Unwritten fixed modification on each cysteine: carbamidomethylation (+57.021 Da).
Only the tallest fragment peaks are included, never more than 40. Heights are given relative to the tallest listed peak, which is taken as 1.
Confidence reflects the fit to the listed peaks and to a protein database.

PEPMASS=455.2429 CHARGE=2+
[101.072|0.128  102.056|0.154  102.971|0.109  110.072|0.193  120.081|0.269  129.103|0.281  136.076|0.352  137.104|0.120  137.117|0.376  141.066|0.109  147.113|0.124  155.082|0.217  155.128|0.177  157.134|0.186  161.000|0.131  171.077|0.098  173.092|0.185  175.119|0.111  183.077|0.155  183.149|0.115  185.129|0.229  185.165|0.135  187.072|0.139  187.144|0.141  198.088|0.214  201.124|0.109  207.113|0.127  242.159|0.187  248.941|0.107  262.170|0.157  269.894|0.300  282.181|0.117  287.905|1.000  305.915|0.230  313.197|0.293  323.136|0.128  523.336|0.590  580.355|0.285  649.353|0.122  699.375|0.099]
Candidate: EAADPLASK(+8) [99%]
Modifications: a heavy SILAC label on K9; Mass error: +2.0 ppm; Share of listed intensity explained: 29%; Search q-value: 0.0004; Order taken from the database: E1-D4, P5-L6
Marked peaks: a1 = 102.056, y1-H2O = 137.117, y1 = 155.128, a2 = 173.092, b2-H2O = 183.077, y2 = 242.159, y5++ = 262.170, int(PLA) = 282.181, y3 = 313.197, y5 = 523.336

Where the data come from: Sample details: organism: Homo sapiens; hepatitis C virus; strain: Huh7.5; material: cell lysate streptavidin pull-down; extract: biotinylated proteins, streptavidin enrichment, in-gel trypsin digest. The digestion used trypsin. Spectra from Q Exactive, fragmentation method HCD.